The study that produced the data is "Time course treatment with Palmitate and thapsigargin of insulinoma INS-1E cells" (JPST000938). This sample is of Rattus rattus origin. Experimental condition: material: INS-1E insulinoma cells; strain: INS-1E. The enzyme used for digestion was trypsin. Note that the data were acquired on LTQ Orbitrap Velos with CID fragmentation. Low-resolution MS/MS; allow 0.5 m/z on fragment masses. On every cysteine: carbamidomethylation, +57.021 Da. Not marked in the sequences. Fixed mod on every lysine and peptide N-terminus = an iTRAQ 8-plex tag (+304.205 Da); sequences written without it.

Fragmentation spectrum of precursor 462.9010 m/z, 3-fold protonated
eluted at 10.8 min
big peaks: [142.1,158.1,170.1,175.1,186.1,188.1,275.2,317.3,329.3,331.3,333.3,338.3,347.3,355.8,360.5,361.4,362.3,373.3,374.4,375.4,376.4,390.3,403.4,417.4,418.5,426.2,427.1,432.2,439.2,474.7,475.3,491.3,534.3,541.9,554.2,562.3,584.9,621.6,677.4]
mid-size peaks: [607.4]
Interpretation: GEADRDTYR
Probability correct: 99%
Modified residues: only the fixed ones
Molecular formula: C50[13C]7H91N18[15N]O21
Calculated monoisotopic mass: 1385.6842 Da
Mass error: -2.2 ppm
Bond coverage: 8 of 8
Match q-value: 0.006
Precursor neutral mass: 1385.681 Da
Stretches of unproven order: none
Peak assignments: 175.1 y1, 338.3 y2, 355.8 y5 2+, 362.3 b1, 417.4 b5 2+, 439.2 y3, 474.7 b6 2+, 491.3 b2, 534.3 a3, 554.2 y4, 562.3 b3, 677.4 b4